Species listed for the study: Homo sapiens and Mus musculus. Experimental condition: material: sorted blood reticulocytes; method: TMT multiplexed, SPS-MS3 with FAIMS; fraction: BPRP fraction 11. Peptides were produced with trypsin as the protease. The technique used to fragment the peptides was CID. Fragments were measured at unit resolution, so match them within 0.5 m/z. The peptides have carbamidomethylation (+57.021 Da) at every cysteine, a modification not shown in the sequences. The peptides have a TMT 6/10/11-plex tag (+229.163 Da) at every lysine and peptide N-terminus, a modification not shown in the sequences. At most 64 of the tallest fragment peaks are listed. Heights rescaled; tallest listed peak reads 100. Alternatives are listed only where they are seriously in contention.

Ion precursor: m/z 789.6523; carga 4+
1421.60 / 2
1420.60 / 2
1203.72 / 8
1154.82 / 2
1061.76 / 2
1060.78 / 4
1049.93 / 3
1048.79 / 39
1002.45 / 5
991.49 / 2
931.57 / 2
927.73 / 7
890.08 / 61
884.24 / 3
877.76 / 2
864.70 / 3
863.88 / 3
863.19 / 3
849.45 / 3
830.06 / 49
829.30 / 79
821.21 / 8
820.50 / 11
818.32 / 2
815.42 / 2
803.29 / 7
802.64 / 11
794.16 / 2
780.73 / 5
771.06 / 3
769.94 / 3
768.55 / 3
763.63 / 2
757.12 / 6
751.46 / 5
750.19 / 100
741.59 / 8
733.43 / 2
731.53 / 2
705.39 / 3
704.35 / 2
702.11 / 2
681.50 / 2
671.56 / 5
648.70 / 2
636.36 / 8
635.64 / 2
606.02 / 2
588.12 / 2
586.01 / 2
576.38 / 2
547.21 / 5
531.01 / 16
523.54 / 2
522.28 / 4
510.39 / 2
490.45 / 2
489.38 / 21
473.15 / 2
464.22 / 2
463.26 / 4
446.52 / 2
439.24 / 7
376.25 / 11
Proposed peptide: AGDGRPCPTAESASAPPEDPNVNFLK (prob. 98%)
Modifications: only the fixed ones
Calculated mass: 3154.5759 Da
Precursor error: +1.3 ppm
Explained intensity: 52%
Bond coverage: 6 of 25
Source protein: Sequestosome-1 (Sqstm1, Q64337)
Residues: 213-238
Organism: Mus musculus
Observed mass: 3154.580 Da
Peak annotations:
1421.60 / 2 unassigned
1420.60 / 2 unassigned
1203.72 / 8 b22(2+)
1154.82 / 2 unassigned
1061.76 / 2 unassigned
1060.78 / 4 unassigned
1049.93 / 3 unassigned
1048.79 / 39 b19(2+)
1002.45 / 5 unassigned
991.49 / 2 unassigned
931.57 / 2 unassigned
927.73 / 7 unassigned
890.08 / 61 unassigned
884.24 / 3 unassigned
877.76 / 2 unassigned
864.70 / 3 unassigned
863.88 / 3 unassigned
863.19 / 3 unassigned
849.45 / 3 y5
830.06 / 49 unassigned
829.30 / 79 b15(2+) or y13(2+)
821.21 / 8 unassigned
820.50 / 11 b15-H2O(2+) or y13-NH3(2+)
818.32 / 2 unassigned
815.42 / 2 unassigned
803.29 / 7 unassigned
802.64 / 11 unassigned
794.16 / 2 unassigned
780.73 / 5 unassigned
771.06 / 3 unassigned
769.94 / 3 unassigned
768.55 / 3 unassigned
763.63 / 2 unassigned
757.12 / 6 unassigned
751.46 / 5 unassigned
750.19 / 100 b13(2+) or y11(2+)
741.59 / 8 unassigned
733.43 / 2 unassigned
731.53 / 2 unassigned
705.39 / 3 unassigned
704.35 / 2 unassigned
702.11 / 2 unassigned
681.50 / 2 unassigned
671.56 / 5 unassigned
648.70 / 2 unassigned
636.36 / 8 y3
635.64 / 2 unassigned
606.02 / 2 unassigned
588.12 / 2 unassigned
586.01 / 2 unassigned
576.38 / 2 unassigned
547.21 / 5 unassigned
531.01 / 16 y7(2+)
523.54 / 2 unassigned
522.28 / 4 unassigned
510.39 / 2 unassigned
490.45 / 2 y2 M+1
489.38 / 21 y2
473.15 / 2 unassigned
464.22 / 2 unassigned
463.26 / 4 unassigned
446.52 / 2 unassigned
439.24 / 7 unassigned
376.25 / 11 y1